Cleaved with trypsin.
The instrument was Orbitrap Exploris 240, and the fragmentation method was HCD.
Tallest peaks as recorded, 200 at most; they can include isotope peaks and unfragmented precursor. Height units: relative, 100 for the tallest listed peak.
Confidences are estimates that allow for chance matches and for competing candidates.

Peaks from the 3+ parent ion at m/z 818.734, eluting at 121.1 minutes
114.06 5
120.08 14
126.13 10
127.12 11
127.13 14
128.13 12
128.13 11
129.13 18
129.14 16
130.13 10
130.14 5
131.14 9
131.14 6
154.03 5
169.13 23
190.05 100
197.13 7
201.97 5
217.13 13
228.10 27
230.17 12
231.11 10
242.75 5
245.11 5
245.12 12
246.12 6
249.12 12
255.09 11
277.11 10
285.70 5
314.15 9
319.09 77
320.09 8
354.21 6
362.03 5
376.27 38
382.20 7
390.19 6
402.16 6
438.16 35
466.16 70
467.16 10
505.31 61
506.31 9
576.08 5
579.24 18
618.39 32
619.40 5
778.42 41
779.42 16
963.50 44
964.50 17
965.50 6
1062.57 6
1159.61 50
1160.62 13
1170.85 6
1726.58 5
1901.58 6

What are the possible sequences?
[Acetyl]-M[Oxidation]EFLLGNPFSTPVGQC[Carbamidomethyl]LEK[TMT6plex] 99%

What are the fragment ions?
376.27,y1
505.31,y2
618.39,y3
778.42,y4
963.50,y6
1062.57,y7
1159.61,y8
190.05,b1
319.09,b2
466.16,b3
579.24,b4
255.09,b2-CH4SO
402.16,b3-CH4SO
438.16,a3
169.13,int(PV-CO)
197.13,int(PV)
217.13,int(PF-CO)
245.12,int(PF)
249.12,int(EF-CO)
277.11,int(EF)
382.20,int(LGNP)
390.19,int(EFL)
120.08,immonium F
230.17,tag ion
126.13,reporter
127.12,reporter
127.13,reporter
128.13,reporter
128.13,reporter
129.13,reporter
129.14,reporter
130.13,reporter
130.14,reporter
131.14,reporter
131.14,reporter
320.09,b2+i
467.16,b3+i
506.31,y2+i
619.40,y3+i
779.42,y4+i
964.50,y6+i
965.50,y6+2i
1160.62,y8+i